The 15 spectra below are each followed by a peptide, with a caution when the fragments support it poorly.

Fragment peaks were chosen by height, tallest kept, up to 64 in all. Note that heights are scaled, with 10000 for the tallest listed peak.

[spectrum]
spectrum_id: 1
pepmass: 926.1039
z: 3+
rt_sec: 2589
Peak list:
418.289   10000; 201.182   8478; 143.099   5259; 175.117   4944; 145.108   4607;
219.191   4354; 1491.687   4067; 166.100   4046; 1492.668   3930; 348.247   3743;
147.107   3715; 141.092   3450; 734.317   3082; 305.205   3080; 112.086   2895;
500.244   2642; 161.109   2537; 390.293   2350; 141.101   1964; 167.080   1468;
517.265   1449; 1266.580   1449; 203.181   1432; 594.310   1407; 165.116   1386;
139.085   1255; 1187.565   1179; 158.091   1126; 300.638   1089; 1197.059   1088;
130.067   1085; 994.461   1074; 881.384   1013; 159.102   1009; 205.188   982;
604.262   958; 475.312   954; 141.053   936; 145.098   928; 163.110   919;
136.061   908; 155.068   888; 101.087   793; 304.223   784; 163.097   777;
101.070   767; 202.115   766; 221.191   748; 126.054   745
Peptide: [iTRAQ8plex]-IGS[Phospho]ESSRPSPQGSQLFGC[Carbamidomethyl]PSASR
Assignment confidence: toss-up
Lower-ranked matches: [iTRAQ8plex]-IGSESSRPS[Phospho]PQGSQLFGC[Carbamidomethyl]PSASR, long shot; [iTRAQ8plex]-IGSES[Phospho]SRPSPQGSQLFGC[Carbamidomethyl]PSASR, long shot; [iTRAQ8plex]-IGSESS[Phospho]RPSPQGSQLFGC[Carbamidomethyl]PSASR, long shot
Peak labels (top candidate): Imm-Q (101.070), Imm-R-17 (112.086), y1-17 (158.091), y1 (175.117), a1 (390.293), b1 (418.289), b2 (475.312), y5-17 (500.244), y5 (517.265), b9-98^2 (594.310), y7 (734.317), y8 (881.384), y9 (994.461), y12 (1266.580), y14 (1491.687)

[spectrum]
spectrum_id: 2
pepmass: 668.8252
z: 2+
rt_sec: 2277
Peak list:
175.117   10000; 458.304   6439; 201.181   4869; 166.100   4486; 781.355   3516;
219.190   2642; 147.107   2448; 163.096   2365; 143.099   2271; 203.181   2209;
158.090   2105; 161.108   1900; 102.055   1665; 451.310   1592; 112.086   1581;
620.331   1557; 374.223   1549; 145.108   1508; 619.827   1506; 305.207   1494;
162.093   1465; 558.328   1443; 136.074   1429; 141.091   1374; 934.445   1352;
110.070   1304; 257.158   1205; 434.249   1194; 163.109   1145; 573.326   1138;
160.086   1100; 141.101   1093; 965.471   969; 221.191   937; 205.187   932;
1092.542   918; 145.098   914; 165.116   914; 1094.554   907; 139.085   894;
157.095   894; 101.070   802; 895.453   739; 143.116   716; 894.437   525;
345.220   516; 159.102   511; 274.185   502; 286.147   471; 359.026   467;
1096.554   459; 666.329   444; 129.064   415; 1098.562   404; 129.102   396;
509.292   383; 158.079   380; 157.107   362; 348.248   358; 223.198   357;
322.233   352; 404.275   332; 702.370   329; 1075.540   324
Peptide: [iTRAQ8plex]-S[Phospho]YEDLAVR
Assignment confidence: near certain
Elemental formula: C48[13C]7H90N14[15N]O21P; Precursor error: -1.5 ppm; Share of listed intensity explained: 41%
Peak labels: Imm-E (102.055), Imm-R-17 (112.086), Imm-Y (136.074), y1-18 (157.107), y1-17 (158.090), y1 (175.117), y2-17 (257.158), y2 (274.185), tag ion (305.207), y3 (345.220), y4 (458.304), y5 (573.326), prec-98^2 (619.827), prec-98^2 isotope (620.331), b3-98 (666.329), y6 (702.370), b4-98 (781.355), b5-98 (894.437), b6-98 (965.471)

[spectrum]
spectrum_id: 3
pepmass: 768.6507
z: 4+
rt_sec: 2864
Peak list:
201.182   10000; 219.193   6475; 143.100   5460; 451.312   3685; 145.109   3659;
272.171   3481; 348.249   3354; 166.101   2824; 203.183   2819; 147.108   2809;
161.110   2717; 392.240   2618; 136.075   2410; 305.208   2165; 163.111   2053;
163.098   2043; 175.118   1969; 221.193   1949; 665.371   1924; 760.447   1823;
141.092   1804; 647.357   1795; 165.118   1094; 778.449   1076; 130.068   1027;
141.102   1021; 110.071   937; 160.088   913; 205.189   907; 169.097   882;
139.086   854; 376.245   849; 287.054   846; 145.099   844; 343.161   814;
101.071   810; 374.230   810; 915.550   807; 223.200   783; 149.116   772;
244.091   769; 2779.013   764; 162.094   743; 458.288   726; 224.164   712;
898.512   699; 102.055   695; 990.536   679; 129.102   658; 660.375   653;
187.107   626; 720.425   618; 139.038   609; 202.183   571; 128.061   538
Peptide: [iTRAQ8plex]-SVSSLPDSTTK[iTRAQ8plex]T[Phospho]PS[Phospho]PNK[iTRAQ8plex]PR
Assignment confidence: toss-up
Lower-ranked matches: [iTRAQ8plex]-SVSSLPDSTT[Phospho]K[iTRAQ8plex]TPS[Phospho]PNK[iTRAQ8plex]PR, long shot; [iTRAQ8plex]-SVSSLPDS[Phospho]TTK[iTRAQ8plex]TPS[Phospho]PNK[iTRAQ8plex]PR, long shot; [iTRAQ8plex]-SVSSLPDSTT[Phospho]K[iTRAQ8plex]T[Phospho]PSPNK[iTRAQ8plex]PR, long shot
Peak labels (top candidate): y1 (175.118), y2 (272.171), tag ion (305.208), b1 (392.240), y5^2 (458.288), b4-18 (647.357), b4 (665.371), b5-18 (760.447), b5 (778.449), y10-98^2 (898.512), y5 (915.550), b7 (990.536)

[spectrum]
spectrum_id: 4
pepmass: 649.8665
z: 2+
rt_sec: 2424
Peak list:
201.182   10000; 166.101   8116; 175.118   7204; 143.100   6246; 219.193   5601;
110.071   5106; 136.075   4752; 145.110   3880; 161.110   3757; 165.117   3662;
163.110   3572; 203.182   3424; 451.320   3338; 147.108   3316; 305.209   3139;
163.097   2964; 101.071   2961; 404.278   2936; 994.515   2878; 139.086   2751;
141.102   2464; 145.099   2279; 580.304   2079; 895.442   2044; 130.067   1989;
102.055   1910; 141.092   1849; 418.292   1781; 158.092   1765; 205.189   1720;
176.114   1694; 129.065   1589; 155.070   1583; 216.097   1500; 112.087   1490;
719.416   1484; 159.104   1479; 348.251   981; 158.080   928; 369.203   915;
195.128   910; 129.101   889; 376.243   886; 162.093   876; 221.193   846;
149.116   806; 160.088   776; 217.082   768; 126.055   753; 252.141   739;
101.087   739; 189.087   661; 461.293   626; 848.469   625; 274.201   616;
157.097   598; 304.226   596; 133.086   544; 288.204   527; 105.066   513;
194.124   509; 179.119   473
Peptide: [iTRAQ8plex]-VVTDEYLR
Assignment confidence: near certain
Elemental formula: C51[13C]7H95N14[15N]O18; Precursor error: -0.0 ppm; Share of listed intensity explained: 22%
Peak labels: Imm-E (102.055), Imm-R-17 (112.087), Imm-Y (136.075), y1-17 (158.092), y1 (175.118), y2 (288.204), tag ion (305.209), b1 (404.278), y4 (580.304), b4 (719.416), b5 (848.469), y7 (895.442)

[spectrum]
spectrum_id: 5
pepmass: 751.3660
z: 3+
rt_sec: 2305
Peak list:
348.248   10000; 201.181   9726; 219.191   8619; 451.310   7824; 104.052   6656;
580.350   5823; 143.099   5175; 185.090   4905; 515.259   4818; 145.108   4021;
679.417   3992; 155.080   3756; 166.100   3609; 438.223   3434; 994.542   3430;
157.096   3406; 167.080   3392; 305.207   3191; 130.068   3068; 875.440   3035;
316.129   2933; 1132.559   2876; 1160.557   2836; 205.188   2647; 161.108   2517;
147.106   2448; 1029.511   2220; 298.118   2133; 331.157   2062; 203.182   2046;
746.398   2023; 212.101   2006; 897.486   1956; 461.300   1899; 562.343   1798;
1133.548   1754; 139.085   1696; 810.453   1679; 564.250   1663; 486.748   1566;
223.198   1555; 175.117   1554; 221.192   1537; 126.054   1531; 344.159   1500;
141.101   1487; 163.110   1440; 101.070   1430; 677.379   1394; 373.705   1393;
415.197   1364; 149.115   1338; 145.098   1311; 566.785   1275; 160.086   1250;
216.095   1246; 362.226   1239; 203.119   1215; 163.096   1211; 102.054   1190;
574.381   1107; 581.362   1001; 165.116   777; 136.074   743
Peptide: [iTRAQ8plex]-RSES[Phospho]EPGMPSMVEK[iTRAQ8plex]
Assignment confidence: near certain
Elemental formula: C77[13C]14H155N24[15N]2O33PS2; Precursor error: -3.4 ppm; Share of listed intensity explained: 39%
Peak labels: Imm-E (102.054), Imm-M (104.052), int(MPS-18) (298.118), tag ion (305.207), int(MPS) (316.129), b4-98^2 (373.705), int(PSMV) (415.197), b5-98^2 (438.223), y1 (451.310), b6-98^2 (486.748), b7-98^2 (515.259), y2-18 (562.343), b7^2 (564.250), y2 (580.350), b3 (677.379), y3 (679.417), b4-98 (746.398), y4 (810.453), b5-98 (875.440), y5 (897.486), y6 (994.542), b7-98 (1029.511), b8-98 (1160.557)

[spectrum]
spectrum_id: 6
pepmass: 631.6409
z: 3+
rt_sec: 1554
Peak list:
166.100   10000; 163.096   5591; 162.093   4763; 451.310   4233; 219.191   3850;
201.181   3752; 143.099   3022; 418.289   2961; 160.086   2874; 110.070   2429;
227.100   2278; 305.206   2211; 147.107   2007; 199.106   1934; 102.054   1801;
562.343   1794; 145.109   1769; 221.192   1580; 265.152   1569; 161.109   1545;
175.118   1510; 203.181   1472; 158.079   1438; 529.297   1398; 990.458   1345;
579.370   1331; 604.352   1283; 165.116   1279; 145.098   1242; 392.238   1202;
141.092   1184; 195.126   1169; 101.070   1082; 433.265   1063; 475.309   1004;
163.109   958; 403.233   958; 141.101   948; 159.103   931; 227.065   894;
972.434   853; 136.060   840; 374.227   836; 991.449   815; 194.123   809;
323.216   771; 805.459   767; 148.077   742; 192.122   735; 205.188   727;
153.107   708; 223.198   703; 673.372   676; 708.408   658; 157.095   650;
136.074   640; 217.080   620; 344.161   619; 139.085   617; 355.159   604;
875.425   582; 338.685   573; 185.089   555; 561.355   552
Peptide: [iTRAQ8plex]-LGES[Phospho]SDDPEQK[iTRAQ8plex]
Assignment confidence: likely
Lower-ranked matches: [iTRAQ8plex]-LGESS[Phospho]DDPEQK[iTRAQ8plex], long shot
Peak labels (top candidate): Imm-Q (101.070), Imm-E (102.054), tag ion (305.206), y4^2 (403.233), b1 (418.289), y1 (451.310), b2 (475.309), y2-18 (561.355), y2-17 (562.343), y2 (579.370), b3 (604.352), b4-98 (673.372), y3 (708.408), y4 (805.459), b6-98 (875.425), b7-98 (990.458)

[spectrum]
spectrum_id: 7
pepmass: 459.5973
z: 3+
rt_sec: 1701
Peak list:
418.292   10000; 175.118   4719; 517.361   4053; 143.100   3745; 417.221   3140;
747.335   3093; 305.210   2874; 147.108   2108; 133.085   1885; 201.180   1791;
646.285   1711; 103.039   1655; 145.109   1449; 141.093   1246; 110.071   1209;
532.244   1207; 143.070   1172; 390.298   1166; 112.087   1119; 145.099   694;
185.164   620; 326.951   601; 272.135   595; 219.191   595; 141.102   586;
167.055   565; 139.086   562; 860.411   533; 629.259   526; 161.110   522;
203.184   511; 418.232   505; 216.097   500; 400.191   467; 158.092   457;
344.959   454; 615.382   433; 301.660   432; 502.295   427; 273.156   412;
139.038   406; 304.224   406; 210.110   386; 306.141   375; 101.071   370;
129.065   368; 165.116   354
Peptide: [iTRAQ8plex]-IVITNDQNR
Assignment confidence: near certain
Elemental formula: C51[13C]7H101N18[15N]O19; Precursor error: -1.9 ppm; Share of listed intensity explained: 58%
Peak labels: Imm-Q (101.071), Imm-R-17 (112.087), y1-17 (158.092), y1 (175.118), int(TN) (216.097), y2-17 (272.135), tag ion (305.210), a1 (390.298), y3-17 (400.191), y3 (417.221), b1 (418.292), b2 (517.361), y4 (532.244), y5-17 (629.259), y5 (646.285), y6 (747.335), y7 (860.411)

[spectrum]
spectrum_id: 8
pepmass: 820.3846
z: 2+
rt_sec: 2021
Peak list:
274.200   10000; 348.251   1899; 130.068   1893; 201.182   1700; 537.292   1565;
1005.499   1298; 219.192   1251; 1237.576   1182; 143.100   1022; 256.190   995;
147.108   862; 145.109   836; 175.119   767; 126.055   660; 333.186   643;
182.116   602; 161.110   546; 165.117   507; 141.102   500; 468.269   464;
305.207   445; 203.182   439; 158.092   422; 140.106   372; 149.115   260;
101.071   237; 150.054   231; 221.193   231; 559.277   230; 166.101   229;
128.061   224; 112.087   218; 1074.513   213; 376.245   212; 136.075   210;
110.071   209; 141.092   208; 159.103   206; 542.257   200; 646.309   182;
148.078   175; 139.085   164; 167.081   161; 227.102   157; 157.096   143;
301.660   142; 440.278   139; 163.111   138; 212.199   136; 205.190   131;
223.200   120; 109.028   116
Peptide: [iTRAQ8plex]-YS[Phospho]PVYSPETGR
Assignment confidence: near certain
Elemental formula: C63[13C]7H107N17[15N]O25P; Precursor error: -3.1 ppm; Share of listed intensity explained: 18%
Peak labels: Imm-R-17 (112.087), Imm-Y (136.075), y1-17 (158.092), y1 (175.119), y3 (333.186), a1 (440.278), b1 (468.269), b2-98 (537.292), y5-17 (542.257), y5 (559.277), y6 (646.309), y9 (1005.499), y10-98 (1074.513)

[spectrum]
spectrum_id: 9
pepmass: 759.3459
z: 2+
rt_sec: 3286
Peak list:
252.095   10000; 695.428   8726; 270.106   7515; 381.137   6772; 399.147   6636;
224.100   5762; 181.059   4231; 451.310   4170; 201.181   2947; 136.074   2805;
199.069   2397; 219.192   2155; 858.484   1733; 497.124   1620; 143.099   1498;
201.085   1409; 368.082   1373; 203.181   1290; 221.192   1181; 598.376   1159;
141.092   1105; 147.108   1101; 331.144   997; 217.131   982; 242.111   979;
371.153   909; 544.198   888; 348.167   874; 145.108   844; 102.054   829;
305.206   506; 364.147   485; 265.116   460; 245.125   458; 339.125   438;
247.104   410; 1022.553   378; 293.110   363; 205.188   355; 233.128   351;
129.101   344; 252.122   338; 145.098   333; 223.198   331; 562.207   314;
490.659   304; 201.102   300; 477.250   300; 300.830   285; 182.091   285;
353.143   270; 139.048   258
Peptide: [Acetyl]-SS[Phospho]AEYYPFK[iTRAQ8plex]
Assignment confidence: likely
Lower-ranked matches: [Acetyl]-S[Phospho]SAEYYPFK[iTRAQ8plex], long shot
Peak labels (top candidate): a1 (102.054), Imm-Y (136.074), b2-98 (199.069), int(AE) (201.085), int(PF-28) (217.131), int(PF) (245.125), b3-98 (270.106), int(EY) (293.110), tag ion (305.206), int(AEY) (364.147), b3 (368.082), b4-98 (399.147), y1 (451.310), b4 (497.124), b5-98 (562.207), y2 (598.376), y3 (695.428), y4 (858.484)

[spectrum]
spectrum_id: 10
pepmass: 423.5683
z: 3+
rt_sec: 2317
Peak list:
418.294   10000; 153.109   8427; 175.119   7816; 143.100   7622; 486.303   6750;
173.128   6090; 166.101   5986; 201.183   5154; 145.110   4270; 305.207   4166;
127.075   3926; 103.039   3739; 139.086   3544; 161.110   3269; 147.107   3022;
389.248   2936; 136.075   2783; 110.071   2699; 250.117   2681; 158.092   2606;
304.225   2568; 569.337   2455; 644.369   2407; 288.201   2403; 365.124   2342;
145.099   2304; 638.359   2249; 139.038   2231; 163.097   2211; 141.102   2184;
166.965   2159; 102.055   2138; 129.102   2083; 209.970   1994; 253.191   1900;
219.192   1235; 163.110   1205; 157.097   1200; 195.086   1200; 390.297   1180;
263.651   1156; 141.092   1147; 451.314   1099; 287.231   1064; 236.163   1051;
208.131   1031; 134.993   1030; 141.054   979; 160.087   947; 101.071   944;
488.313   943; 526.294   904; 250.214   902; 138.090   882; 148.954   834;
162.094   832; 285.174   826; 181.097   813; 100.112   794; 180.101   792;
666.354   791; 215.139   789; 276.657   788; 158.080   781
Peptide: [iTRAQ8plex]-LPST[Phospho]PTLR
Assignment confidence: near certain
Elemental formula: C46[13C]7H94N14[15N]O18P; Precursor error: -1.1 ppm; Share of listed intensity explained: 23%
Peak labels: y1-17 (158.092), y1 (175.119), y5-98^2 (285.174), y2 (288.201), y3 (389.248), a1 (390.297), b1 (418.294), y4 (486.303), y5-98 (569.337)

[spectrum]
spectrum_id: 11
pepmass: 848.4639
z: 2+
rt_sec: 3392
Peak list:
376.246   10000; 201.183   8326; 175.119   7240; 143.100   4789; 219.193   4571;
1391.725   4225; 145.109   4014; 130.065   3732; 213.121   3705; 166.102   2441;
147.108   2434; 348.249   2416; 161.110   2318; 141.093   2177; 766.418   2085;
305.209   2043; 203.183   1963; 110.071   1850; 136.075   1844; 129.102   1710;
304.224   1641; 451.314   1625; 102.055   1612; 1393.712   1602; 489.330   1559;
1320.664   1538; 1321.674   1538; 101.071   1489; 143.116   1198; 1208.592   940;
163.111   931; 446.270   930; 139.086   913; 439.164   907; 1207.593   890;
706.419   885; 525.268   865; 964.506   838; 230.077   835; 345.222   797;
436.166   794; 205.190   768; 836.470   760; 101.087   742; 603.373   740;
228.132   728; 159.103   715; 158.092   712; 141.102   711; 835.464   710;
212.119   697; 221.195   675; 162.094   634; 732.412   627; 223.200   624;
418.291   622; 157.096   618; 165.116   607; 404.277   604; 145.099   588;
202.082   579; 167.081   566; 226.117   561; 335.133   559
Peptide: [iTRAQ8plex]-ALNEEEFITGIR
Assignment confidence: near certain
Elemental formula: C68[13C]7H122N19[15N]O24; Precursor error: -0.8 ppm; Share of listed intensity explained: 32%
Peak labels: Imm-E (102.055), y1-17 (158.092), y1 (175.119), tag ion (305.209), y3 (345.222), a1 (348.249), b1 (376.246), y4 (446.270), b2 (489.330), b3 (603.373), y6 (706.419), b4 (732.412), y7 (835.464), y7 isotope (836.470), y8 (964.506), y10 (1207.593), y10 isotope (1208.592), y11 (1320.664), y11 isotope (1321.674)

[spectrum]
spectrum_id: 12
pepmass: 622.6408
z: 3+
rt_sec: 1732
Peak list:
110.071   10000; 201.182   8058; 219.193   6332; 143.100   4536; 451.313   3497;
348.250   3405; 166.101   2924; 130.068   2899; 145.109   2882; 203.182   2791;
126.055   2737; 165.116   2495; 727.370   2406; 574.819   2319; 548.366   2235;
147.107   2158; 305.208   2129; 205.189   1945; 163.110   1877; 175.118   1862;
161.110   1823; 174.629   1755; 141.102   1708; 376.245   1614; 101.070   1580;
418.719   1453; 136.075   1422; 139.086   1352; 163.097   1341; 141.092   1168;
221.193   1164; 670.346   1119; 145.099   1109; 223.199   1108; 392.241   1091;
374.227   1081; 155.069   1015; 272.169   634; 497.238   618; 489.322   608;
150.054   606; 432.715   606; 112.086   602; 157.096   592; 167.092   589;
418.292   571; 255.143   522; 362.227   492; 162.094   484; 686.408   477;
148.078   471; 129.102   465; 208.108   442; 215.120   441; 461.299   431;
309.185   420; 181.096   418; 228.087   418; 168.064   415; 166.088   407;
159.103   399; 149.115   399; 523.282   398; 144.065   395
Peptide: [iTRAQ8plex]-SMFGHEASS[Phospho]PK[iTRAQ8plex]
Assignment confidence: likely
Lower-ranked matches: [iTRAQ8plex]-SMFGHEAS[Phospho]SPK[iTRAQ8plex], long shot
Peak labels (top candidate): Imm-H (110.071), tag ion (305.208), b1 (392.241), b5^2 (432.715), y1 (451.313), b6^2 (497.238), b2 (523.282), y2 (548.366), b3 (670.346), b4 (727.370)

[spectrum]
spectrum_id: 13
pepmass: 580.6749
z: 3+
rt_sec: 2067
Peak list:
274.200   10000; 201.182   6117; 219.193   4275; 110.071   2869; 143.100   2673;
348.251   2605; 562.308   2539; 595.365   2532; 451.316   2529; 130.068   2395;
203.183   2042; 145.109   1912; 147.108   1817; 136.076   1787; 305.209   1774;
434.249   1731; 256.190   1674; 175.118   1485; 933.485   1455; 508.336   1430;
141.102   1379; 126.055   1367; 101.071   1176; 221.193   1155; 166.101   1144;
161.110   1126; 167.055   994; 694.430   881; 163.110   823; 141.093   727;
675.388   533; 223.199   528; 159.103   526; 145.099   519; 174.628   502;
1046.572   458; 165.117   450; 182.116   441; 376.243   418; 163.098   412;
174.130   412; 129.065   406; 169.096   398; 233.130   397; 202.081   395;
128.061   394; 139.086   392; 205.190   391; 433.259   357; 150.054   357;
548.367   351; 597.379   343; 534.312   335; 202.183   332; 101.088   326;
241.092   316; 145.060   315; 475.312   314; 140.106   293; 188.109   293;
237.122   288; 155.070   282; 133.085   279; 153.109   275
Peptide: [iTRAQ8plex]-EQINSGLVSGK[iTRAQ8plex]
Assignment confidence: near certain
Elemental formula: C61[13C]14H130N20[15N]2O24; Precursor error: -0.6 ppm; Share of listed intensity explained: 22%
Peak labels: Imm-Q (101.071), tag ion (305.209), b1 (434.249), y1 (451.316), y2 (508.336), a2 (534.312), b2 (562.308), y3 (595.365), b3 (675.388), y4 (694.430), b6 (933.485), b7 (1046.572)

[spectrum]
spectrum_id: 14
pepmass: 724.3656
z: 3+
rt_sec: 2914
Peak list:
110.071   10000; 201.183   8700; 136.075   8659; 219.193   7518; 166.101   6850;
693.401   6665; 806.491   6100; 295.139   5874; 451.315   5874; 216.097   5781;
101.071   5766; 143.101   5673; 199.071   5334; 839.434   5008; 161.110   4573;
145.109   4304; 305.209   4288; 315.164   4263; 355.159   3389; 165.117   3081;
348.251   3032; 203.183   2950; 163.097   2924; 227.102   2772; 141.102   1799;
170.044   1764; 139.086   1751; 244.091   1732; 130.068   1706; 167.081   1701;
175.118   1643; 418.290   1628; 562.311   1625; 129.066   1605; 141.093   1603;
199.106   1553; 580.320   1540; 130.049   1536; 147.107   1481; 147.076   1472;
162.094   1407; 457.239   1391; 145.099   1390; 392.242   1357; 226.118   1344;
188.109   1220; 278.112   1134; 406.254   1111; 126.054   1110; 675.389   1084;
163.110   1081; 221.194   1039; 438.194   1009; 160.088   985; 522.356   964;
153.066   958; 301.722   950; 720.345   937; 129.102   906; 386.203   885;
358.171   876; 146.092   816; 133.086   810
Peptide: [iTRAQ8plex]-STSLLPEQTQQVAAVS[Phospho]Q
Assignment confidence: near certain
Elemental formula: C82[13C]7H152N24[15N]O35P; Precursor error: -3.5 ppm; Share of listed intensity explained: 25%
Peak labels: Imm-Q (101.071), y1-18 (129.066), y1-17 (130.049), y1 (147.076), y2-98 (216.097), tag ion (305.209), y3-98 (315.164), y4-98 (386.203), b1 (392.242), y5-98 (457.239), b3-18 (562.311), b3 (580.320), b4-18 (675.389), b4 (693.401), b5 (806.491)

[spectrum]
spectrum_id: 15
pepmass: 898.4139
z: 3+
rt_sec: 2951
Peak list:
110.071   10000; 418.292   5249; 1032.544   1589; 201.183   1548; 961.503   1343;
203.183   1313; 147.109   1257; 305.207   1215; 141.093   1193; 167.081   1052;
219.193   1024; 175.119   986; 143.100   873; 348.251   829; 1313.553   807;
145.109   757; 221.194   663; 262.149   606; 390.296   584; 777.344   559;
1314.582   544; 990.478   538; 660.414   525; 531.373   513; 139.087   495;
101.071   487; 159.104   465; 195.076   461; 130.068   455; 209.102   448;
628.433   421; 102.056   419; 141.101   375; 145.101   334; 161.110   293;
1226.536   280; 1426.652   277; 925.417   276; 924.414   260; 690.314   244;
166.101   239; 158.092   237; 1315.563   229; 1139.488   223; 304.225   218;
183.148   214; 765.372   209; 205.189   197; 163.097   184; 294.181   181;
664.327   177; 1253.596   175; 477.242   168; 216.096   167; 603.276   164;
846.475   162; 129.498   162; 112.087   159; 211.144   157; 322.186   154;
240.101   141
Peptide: [iTRAQ8plex]-LLEGEDAHLSSSQFSSGS[Phospho]QSSR
Assignment confidence: toss-up
Lower-ranked matches: [iTRAQ8plex]-LLEGEDAHLSSSQFSS[Phospho]GSQSSR, long shot; [iTRAQ8plex]-LLEGEDAHLSSSQFSSGSQS[Phospho]SR, long shot
Peak labels (top candidate): Imm-Q (101.071), Imm-H (110.071), y1-17 (158.092), y1 (175.119), int(AH) (209.102), int(SQ) (216.096), y2 (262.149), tag ion (305.207), int(AHL) (322.186), a1 (390.296), b1 (418.292), y4 (477.242), b2 (531.373), y6-98 (603.276), b3 (660.414), y7-98 (690.314), y8-98 (777.344), b5 (846.475), y9-98 (924.414), y9-98 isotope (925.417), b6 (961.503), b7 (1032.544), y11-98 (1139.488), y12-98 (1226.536), y13-98 (1313.553), y14-98 (1426.652)

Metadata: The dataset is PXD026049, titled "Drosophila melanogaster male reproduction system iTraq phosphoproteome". The sample under study is from Drosophila melanogaster. Male reproductive systems (testis, accessory gland, ejaculatory duct and bulb) dissected; proteins extracted, digested, iTRAQ-labelled, phosphopeptides enriched with TiO2; LC-MS/MS on Q Exactive HF. Recorded for this sample: material: male reproductive system (testis, accessory gland, ejaculatory duct, ejaculatory bulb); extract: TiO2 phosphopeptide enrichment; mixed conditions: Wolbachia wMel-infected and uninfected males, 3 replicates each. Proteins were cut into peptides with trypsin. MS instrument: Q Exactive HF | fragmentation: HCD.